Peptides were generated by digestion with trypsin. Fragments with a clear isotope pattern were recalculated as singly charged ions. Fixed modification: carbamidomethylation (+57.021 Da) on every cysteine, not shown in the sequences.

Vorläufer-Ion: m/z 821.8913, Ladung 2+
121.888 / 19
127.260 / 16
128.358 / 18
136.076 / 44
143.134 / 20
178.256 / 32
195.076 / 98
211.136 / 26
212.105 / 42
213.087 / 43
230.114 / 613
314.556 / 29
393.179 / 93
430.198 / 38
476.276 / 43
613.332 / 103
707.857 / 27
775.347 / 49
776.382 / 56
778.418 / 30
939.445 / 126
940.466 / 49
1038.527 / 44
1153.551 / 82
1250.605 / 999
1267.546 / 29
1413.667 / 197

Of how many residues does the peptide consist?
13 residues.

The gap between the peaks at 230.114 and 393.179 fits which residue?
The peaks are 163.065 apart, matching tyrosine (Y) with residue mass 163.063.

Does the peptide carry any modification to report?
No modifications to list.

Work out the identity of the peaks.
136.076 -> immonium Y, 212.105 -> b_2-H2O, 213.087 -> b_2-NH3, 230.114 -> b_2, 393.179 -> b_3, 476.276 -> y_4, 613.332 -> y_5, 939.445 -> y_7, 1038.527 -> y_8, 1153.551 -> y_9, 1250.605 -> y_10, 1413.667 -> y_11

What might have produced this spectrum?
TQYPDVYYHSLEK, probability 0.99

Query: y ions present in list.
y4, y5, y7, y8, y9, y10 and y11.

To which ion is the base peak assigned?
The peak at m/z 1250.605 is the ion y_10, which here means the last 10 residues (PDVYYHSLEK), charge 1+.

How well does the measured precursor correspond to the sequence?
Calculated m/z: 821.8910; error: +0.3 ppm.

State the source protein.
Coiled-coil domain-containing protein AGAP005037 isoform X1 (LOC118263888, A0A9R0EGA0, Spodoptera frugiperda), residues 162 to 174; the same sequence is also encoded elsewhere (other genes: 2).